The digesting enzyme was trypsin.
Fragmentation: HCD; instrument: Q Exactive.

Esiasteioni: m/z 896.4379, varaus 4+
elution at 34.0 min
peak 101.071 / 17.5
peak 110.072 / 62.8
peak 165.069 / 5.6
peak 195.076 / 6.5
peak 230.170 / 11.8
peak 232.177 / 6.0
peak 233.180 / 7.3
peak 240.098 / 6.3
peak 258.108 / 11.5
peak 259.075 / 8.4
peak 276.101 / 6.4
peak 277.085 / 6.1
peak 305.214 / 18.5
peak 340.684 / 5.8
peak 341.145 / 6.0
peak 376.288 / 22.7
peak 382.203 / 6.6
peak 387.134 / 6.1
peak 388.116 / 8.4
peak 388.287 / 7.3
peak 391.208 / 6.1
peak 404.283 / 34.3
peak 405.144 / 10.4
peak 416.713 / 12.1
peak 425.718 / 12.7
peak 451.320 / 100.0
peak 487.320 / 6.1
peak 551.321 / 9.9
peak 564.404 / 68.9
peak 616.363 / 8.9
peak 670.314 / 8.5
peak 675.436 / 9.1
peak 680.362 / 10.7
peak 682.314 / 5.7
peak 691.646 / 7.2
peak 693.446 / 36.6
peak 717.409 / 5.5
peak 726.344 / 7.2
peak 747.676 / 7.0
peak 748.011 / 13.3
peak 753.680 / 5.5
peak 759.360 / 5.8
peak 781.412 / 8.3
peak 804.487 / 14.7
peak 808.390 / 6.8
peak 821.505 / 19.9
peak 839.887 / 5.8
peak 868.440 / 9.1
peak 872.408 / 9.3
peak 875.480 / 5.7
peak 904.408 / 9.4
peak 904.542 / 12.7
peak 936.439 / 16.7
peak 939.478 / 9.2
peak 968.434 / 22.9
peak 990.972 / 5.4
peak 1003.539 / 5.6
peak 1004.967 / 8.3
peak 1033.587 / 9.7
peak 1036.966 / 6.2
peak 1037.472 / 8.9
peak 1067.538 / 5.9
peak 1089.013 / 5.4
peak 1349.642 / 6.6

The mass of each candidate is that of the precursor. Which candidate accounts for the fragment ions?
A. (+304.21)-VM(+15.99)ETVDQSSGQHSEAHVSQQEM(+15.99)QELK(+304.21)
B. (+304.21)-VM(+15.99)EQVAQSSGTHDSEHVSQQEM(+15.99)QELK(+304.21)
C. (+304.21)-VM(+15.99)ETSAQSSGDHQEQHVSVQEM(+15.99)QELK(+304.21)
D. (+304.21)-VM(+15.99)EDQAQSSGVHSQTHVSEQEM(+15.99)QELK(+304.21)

C. Ion types: b and y; matched: 9 for A, 8 for B, 18 for C and 8 for D.

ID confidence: very high
Explained peaks: 101.071 Q immonium, 110.072 H immonium, 240.098 internal QE-H2O, 258.108 internal QE, 259.075 internal M(+15.99)E-H2O, 276.101 internal M(+15.99)Q, 277.085 internal M(+15.99)E, 305.214 cleaved tag, 376.288 a1, 387.134 internal QEM(+15.99)-H2O, 404.283 b1, 405.144 internal QEM(+15.99), 451.320 y1, 487.320 b2-CH4SO, 551.321 b2, 564.404 y2, 616.363 b3-CH4SO, 675.436 y3-H2O, 680.362 b3, 691.646 b16^3, 693.446 y3, 717.409 b4-CH4SO, 753.680 b18^3, 781.412 b4, 821.505 y4, 839.887 b13^2, 868.440 b5, 872.408 b21^3, 875.480 b6-CH4SO, 904.408 b14^2, 904.542 y5-CH4SO, 939.478 b6, 968.434 b15^2, 1003.539 b7-CH4SO, 1033.587 y6-CH4SO, 1036.966 b16^2, 1037.472 b16^2 M+1, 1067.538 b7, 1349.642 y21-NH3^2